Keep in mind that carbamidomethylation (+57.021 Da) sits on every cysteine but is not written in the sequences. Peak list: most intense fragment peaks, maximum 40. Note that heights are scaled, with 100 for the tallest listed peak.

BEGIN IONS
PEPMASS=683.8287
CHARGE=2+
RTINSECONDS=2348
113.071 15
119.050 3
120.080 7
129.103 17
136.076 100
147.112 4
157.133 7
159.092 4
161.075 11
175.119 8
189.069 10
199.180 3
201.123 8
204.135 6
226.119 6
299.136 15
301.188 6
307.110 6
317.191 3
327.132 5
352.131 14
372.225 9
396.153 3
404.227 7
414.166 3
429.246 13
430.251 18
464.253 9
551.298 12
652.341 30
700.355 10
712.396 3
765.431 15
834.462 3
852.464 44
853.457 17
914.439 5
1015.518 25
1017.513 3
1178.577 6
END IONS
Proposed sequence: GMYYSLTFSAAR
Confidence in the match: 0.99
Modified residues: none; Theoretical neutral mass: 1365.6387 Da; Mass error: +3.0 ppm; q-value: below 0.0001; Residues whose order the peaks leave open: G1-M2
Matched peaks:
mz,ion
120.080,F immonium
136.076,Y immonium
161.075,a2
175.119,y1
189.069,b2
201.123,internal SL
299.136,internal YY-CO
317.191,y3
327.132,internal YY
352.131,b3
396.153,internal YYS-H2O
404.227,y4
414.166,internal YYS
551.298,y5
652.341,y6
765.431,y7
834.462,y8-H2O
852.464,y8
1015.518,y9
1178.577,y10

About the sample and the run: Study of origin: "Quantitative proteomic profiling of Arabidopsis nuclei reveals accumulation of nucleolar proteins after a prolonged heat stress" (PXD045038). The sample was taken from Arabidopsis thaliana. The study asks how heat stress changes the nuclear proteome of Arabidopsis seedlings. Nuclei were isolated from 15-day-old Col-0 seedlings at 22 °C, after 37 °C for 4 h or 24 h, and after 24 h recovery at 22 °C, with three biological replicates each, and analysed by label-free quantification. Sample conditions: strain: Col-0; material: seedling nuclei; time: 15-day-old seedlings; medium: MS medium with 1% sucrose; extract: nuclear protein extract. The proteins underwent trypsin digestion. Instrument | Q Exactive Plus.